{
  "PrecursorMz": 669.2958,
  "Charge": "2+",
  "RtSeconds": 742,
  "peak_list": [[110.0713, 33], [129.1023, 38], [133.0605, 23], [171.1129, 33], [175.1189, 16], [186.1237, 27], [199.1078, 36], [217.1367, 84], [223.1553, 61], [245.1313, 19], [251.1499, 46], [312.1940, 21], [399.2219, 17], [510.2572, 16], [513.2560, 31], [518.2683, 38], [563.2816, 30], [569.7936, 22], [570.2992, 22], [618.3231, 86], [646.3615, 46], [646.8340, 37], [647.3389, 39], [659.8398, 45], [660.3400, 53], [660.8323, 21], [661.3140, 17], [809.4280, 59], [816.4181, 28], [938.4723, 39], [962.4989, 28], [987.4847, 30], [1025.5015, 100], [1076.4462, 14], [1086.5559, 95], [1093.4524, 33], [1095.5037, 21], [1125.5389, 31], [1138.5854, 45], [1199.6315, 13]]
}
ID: MINDAKMQSGEN [low]
Peak assignments: 133.0605 y1, 217.1367 a2, 245.1313 b2, 1076.4462 y10-NH3, 1093.4524 y10
Probably co-isolated: TPLSEYKTQNR/2 at m/z 668.85, with 175.1189 y1, 199.1078 b2, 312.1940 b3, 399.2219 b4, 518.2683 y4, 646.3615 y5, 809.4280 y6, 938.4723 y7, 1025.5015 y8, 1138.5854 y9

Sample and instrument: The study's record names Cellulophaga lytica and Pseudosulfitobacter pseudonitzschiae. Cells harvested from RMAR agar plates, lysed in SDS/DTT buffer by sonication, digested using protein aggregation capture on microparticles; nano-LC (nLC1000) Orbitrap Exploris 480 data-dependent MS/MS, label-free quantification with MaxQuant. The sample: material: cells from agar colonies; medium: RMAR agar (1.2% agar). Digest: trypsin. Data were collected with HCD fragmentation on Orbitrap Exploris 480.